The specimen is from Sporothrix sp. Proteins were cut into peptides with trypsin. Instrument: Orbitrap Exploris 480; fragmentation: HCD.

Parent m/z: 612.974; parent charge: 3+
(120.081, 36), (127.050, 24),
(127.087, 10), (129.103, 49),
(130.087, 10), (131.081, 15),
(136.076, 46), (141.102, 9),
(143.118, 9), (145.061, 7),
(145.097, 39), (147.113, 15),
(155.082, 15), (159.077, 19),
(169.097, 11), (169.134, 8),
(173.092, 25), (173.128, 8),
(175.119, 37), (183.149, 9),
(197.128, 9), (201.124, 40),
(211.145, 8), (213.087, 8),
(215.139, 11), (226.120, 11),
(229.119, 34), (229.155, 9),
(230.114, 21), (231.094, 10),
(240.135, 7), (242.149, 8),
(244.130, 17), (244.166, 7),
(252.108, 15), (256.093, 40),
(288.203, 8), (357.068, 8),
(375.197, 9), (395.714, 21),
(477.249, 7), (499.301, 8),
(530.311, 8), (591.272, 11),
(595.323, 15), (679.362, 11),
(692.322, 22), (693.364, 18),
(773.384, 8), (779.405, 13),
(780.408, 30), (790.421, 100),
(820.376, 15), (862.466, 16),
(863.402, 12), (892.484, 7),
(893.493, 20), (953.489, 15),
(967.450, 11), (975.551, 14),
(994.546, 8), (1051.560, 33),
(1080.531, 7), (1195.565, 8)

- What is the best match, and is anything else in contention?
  {"VEVADKDLFQTTDAER": "99%"}

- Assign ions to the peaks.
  {"201.124": "a2", "175.119": "y1", "120.081": "immonium F", "229.119": "b2", "692.322": "y6", "820.376": "y7", "967.450": "y8", "591.272": "y5", "375.197": "y3", "1195.565": "y10", "1080.531": "y9"}

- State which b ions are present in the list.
  b2.